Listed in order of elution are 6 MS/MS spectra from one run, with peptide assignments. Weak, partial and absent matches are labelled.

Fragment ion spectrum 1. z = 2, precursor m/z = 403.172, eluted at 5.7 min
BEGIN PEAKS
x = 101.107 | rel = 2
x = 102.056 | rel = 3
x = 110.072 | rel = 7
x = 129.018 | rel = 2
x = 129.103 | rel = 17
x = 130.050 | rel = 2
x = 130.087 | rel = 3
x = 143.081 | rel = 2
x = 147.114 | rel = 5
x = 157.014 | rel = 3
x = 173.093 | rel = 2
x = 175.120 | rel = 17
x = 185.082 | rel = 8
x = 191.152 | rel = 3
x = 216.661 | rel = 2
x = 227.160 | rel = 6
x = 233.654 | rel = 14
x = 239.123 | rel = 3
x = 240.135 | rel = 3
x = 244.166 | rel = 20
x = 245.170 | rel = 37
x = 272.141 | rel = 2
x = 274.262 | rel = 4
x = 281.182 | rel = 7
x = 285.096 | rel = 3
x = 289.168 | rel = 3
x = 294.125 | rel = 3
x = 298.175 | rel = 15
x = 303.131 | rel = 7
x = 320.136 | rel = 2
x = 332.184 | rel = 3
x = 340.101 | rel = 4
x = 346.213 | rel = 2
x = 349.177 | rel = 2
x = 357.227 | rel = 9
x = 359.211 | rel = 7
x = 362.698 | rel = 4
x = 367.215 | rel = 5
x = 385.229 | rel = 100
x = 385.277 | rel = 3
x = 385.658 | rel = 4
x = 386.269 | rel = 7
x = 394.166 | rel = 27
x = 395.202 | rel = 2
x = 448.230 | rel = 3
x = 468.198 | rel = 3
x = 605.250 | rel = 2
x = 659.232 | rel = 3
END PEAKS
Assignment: none found
Precursor neutral mass: 804.329 Da

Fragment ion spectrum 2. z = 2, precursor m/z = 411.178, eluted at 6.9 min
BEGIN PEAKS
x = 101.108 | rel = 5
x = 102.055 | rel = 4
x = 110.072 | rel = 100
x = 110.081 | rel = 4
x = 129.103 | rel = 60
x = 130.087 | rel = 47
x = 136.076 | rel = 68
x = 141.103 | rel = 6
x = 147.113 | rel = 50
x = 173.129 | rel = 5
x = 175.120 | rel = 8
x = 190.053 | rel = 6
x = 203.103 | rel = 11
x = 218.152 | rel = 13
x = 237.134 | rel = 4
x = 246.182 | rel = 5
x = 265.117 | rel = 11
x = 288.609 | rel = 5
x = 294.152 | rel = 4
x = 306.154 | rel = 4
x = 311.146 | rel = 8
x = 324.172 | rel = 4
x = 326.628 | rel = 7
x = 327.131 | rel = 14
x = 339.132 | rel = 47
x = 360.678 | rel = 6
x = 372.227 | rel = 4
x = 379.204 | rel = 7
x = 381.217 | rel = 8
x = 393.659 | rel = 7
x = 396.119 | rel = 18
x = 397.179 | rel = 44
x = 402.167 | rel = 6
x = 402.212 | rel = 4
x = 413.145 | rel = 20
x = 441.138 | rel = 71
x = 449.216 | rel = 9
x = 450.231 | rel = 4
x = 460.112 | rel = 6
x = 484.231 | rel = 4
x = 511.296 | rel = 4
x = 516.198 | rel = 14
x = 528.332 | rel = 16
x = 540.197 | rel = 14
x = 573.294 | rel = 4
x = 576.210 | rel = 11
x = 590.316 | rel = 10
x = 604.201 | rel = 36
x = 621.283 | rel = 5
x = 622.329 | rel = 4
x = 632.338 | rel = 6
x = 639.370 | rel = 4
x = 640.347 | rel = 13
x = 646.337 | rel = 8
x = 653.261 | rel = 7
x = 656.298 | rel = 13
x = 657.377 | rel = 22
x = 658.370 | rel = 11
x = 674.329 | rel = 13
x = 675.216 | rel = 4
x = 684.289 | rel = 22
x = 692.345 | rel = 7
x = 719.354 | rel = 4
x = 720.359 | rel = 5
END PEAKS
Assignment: no peptide assigned
Precursor neutral mass: 820.341 Da

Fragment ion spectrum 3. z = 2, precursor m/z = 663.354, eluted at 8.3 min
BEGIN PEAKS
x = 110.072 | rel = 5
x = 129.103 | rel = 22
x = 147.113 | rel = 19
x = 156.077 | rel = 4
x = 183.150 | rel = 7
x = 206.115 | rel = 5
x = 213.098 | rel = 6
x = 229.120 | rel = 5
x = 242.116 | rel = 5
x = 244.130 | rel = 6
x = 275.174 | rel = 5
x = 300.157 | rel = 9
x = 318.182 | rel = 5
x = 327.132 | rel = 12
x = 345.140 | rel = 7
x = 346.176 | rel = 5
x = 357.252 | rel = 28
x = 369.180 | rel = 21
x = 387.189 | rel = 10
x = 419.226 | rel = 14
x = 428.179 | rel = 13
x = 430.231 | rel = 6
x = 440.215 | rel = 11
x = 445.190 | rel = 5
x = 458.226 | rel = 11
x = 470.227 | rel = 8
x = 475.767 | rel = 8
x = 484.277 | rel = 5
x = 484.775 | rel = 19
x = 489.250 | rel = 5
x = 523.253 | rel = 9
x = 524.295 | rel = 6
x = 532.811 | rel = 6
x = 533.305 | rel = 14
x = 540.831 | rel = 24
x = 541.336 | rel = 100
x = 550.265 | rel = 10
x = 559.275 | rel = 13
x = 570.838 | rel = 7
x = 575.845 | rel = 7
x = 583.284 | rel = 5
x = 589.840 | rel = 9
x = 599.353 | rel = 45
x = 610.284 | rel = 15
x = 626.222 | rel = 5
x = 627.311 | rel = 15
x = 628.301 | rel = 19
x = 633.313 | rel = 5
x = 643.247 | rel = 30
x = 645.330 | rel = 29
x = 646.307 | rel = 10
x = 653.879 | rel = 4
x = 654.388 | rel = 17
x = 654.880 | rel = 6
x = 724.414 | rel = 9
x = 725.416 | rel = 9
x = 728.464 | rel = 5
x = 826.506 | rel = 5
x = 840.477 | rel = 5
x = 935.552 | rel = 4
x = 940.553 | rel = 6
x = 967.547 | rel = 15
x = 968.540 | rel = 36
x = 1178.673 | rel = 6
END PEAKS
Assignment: unassigned
Precursor neutral mass: 1324.693 Da

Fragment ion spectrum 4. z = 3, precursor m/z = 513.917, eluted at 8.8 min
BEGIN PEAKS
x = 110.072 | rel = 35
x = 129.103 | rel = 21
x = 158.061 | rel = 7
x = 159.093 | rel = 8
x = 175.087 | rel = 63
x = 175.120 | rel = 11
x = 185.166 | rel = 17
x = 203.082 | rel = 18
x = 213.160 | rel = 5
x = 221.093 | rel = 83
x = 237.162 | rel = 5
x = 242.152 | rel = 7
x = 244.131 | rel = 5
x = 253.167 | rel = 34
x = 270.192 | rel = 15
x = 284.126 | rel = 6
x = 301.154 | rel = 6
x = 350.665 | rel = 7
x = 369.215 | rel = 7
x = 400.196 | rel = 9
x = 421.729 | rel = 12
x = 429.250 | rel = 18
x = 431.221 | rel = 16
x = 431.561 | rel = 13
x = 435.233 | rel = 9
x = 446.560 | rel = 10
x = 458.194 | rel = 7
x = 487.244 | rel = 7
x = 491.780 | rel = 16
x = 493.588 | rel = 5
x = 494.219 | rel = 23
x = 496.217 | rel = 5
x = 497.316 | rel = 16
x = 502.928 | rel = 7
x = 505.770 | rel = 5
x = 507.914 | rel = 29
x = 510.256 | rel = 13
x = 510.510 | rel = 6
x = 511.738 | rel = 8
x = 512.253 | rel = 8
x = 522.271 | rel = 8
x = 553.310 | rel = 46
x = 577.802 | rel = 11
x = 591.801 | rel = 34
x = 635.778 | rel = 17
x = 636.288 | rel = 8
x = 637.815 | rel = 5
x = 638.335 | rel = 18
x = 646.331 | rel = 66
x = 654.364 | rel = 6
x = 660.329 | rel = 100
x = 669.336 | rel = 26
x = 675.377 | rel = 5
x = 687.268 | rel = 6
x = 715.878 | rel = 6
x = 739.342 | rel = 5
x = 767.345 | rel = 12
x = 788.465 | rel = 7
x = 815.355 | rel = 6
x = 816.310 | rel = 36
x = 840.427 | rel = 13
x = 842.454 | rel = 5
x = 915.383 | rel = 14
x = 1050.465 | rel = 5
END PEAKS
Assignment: none found
Precursor neutral mass: 1538.729 Da

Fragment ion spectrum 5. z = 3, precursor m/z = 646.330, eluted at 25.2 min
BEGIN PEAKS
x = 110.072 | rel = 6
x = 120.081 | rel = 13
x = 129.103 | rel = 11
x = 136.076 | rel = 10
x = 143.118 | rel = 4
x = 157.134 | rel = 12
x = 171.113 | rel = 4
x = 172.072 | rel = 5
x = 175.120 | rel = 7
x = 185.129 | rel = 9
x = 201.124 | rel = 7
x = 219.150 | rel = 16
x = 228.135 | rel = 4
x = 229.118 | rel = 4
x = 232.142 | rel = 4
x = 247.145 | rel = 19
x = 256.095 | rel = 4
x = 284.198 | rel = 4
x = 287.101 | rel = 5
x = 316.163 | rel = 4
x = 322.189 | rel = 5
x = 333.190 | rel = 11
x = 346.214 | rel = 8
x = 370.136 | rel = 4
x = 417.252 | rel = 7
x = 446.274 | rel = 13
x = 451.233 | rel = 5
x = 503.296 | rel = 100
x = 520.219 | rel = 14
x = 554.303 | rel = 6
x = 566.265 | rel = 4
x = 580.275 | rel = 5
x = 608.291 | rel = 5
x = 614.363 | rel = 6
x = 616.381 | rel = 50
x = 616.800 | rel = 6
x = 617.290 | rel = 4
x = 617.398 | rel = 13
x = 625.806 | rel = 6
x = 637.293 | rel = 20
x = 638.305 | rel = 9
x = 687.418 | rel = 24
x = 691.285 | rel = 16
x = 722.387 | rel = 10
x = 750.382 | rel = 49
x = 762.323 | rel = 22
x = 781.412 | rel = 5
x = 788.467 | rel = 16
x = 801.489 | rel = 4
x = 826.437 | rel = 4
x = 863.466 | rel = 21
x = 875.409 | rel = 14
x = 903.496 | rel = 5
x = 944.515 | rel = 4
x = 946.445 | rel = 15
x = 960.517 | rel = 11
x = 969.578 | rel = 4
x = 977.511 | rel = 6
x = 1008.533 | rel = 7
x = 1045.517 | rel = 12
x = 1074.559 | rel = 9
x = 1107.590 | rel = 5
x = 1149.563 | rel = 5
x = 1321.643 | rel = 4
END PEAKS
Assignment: no reliable match
Precursor neutral mass: 1935.968 Da

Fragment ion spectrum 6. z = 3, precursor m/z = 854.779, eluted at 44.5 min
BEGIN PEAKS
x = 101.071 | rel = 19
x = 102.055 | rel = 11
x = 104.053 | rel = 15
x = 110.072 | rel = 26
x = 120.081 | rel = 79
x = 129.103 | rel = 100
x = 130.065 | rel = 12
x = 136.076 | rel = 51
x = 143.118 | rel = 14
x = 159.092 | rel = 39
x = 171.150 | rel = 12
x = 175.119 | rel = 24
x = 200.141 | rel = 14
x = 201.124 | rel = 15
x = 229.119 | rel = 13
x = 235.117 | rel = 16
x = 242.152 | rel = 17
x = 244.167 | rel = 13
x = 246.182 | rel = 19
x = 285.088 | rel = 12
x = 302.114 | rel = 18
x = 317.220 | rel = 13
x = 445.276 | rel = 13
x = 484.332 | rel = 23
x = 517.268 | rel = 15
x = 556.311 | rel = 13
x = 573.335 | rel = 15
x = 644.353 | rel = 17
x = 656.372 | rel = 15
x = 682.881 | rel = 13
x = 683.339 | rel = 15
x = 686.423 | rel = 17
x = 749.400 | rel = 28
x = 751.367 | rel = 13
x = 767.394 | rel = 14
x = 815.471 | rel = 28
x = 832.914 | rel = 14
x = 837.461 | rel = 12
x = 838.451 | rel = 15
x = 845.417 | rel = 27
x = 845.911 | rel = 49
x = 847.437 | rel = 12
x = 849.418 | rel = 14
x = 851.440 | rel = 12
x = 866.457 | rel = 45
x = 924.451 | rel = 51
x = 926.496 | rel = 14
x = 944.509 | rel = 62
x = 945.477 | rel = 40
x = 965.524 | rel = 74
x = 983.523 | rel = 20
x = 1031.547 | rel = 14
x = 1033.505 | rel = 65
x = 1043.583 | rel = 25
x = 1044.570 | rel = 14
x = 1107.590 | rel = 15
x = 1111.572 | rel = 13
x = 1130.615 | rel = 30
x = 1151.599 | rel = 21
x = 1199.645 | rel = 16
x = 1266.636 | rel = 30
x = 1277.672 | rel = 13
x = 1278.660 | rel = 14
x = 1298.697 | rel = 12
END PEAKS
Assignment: no reliable match
Precursor neutral mass: 2561.315 Da
Some peaks fit a peptide that may have been co-isolated: EPLPPHNVVWDFSVEELQQAKV, charge 3, m/z 854.45; its peaks: 246.182 = y2 | 317.220 = y3 | 445.276 = y4 | 573.335 = y5 | 686.423 = y6 | 944.509 = y8 | 1277.672 = y11

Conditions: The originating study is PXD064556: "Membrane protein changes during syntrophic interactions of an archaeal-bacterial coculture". Species listed for the study: Nitratidesulfovibrio vulgaris str. Hildenborough and Methanococcus maripaludis S2. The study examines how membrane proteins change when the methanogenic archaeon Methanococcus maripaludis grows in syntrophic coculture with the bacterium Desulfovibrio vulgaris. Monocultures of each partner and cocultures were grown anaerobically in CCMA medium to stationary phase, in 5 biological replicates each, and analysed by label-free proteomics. Experimental condition: material: whole cells; medium: CCMA medium, anaerobic, 37 °C; time: stationary phase. The enzyme used for digestion was trypsin. The fragmentation method was HCD, and the measurements were made on Orbitrap Exploris 480.